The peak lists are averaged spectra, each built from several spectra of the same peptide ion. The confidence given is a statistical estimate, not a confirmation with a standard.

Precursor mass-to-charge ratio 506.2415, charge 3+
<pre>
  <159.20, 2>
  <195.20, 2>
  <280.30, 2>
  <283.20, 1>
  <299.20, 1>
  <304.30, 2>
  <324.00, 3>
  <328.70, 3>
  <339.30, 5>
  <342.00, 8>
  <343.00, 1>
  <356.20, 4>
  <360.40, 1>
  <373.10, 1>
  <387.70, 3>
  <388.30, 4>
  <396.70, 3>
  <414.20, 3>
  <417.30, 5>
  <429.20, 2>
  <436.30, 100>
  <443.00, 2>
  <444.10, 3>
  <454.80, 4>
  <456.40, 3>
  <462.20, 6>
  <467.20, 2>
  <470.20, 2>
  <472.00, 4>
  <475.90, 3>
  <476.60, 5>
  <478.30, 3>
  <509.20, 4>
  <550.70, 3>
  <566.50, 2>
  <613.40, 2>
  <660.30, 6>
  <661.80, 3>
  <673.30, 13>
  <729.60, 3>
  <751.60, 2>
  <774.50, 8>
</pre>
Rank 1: GDTSWVPPEMIER
Estimated probability: 99%
Other possibilities: none found
Modifications: none; Formula: C66H101N17O22S; Calculated mass: 1515.7028 Da; Matched intensity: 59%; Backbone bonds with an ion: 5 of 12; Order not fixed by the main ion series: G1-D2, T3-V6, P8-M10, E12-R13
What each peak is: imm(W) = 159.20 | y2 = 304.30 | y6(2+) = 387.70 | y3 = 417.30 | y7(2+) = 436.30 | b10(2+) = 550.70 | y5-NH3 = 660.30 | y11(2+) = 673.30 | y6 = 774.50

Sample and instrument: organism=Escherichia coli. Frag. method: CID. Expect fragment mass errors of up to 0.5 m/z.